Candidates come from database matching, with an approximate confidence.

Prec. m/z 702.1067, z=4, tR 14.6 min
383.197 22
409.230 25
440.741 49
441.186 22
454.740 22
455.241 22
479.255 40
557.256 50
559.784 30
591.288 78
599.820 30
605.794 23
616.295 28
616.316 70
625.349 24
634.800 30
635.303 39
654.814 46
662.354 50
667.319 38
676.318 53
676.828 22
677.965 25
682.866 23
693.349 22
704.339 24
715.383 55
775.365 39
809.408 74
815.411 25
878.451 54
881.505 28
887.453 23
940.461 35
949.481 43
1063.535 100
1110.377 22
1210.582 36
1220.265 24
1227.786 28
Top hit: M(ox)HRPLTGVSADSTLLFNAYVHFQGK
Est. probability: 0.99
Modifications: oxidation on M1 | Molecular formula: C126H193N35O36S | Calculated monoisotopic mass: 2804.4068 Da | Precursor mass error: -3.2 ppm | Bond coverage: 12 of 24 | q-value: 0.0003 | Order taken from the database: M1-G7, S9-D11, T13-L14, F22-K25
Labelled peaks: y4 479.255; y5 616.316; y6 715.383; y7 878.451; y8 949.481; y9 1063.535; y10 1210.582; y10^2 605.794; y11^2 662.354; b7 809.408; b8^2 454.740; b11^2 591.288; b12^2 634.800; y17-H2O^2 940.461; b13-H2O^2 676.318; b13-NH3^2 676.828; b8^2 13C 455.241; b12^2 13C 635.303

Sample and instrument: The sample was digested using trypsin.